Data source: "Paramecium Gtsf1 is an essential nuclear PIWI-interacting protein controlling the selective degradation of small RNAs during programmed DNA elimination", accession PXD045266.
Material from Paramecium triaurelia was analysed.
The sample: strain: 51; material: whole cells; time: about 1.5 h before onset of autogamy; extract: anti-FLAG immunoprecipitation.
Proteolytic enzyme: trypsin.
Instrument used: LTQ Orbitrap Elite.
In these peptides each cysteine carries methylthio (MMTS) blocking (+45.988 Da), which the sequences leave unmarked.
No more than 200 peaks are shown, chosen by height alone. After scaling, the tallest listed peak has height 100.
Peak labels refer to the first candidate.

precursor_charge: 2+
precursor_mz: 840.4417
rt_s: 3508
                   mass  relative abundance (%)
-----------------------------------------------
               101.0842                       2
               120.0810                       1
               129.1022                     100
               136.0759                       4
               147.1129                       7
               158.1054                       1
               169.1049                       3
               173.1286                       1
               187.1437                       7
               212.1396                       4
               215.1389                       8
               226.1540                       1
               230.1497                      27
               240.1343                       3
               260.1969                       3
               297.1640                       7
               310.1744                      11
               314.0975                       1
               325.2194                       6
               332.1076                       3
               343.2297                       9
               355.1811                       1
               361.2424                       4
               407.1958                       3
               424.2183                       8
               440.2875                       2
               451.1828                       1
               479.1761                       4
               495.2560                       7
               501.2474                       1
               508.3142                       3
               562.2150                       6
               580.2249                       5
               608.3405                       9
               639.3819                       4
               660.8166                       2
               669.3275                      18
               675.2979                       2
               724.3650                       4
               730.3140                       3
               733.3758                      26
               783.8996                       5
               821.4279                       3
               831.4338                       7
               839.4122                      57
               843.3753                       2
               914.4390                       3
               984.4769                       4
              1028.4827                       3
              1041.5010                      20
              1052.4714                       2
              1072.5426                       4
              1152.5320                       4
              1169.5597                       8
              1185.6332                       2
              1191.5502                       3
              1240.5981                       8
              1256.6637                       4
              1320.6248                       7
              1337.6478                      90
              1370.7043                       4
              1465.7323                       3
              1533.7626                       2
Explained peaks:
- 147.11: y1
- 310.17: y2
- 424.22: y3
- 495.26: y4
- 608.34: y5
- 984.48: y8
- 1041.50: y9
- 1169.56: y10
- 1240.60: y11
- 1337.65: y12
- 669.33: y12 2+
- 1465.73: y13
- 733.38: y13 2+
- 783.90: y14 2+
- 215.14: b2
- 343.23: b3
- 440.29: b4
- 639.38: b6
- 1072.54: b10
- 1185.63: b11
- 1256.66: b12
- 1370.70: b13
- 1533.76: b14
- 129.10: y1-H2O
- 407.20: y3-NH3
- 1152.53: y10-NH3
- 1320.62: y12-NH3
- 660.82: y12-NH3 2+
- 724.37: y13-H2O 2+
- 325.22: b3-H2O
- 187.14: a2
- 831.43: parent-H2O 2+
- 212.14: internal TK-H2O
- 226.15: internal KP
- 230.15: internal TK
- 501.25: internal PAQGF
- 120.08: imm(F)
- 136.08: imm(Y)
First choice: LTKPAQGFNDLANYK
Posterior probability: 0.99
Also possible: nothing close
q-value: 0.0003
Order taken from the database: F8-D10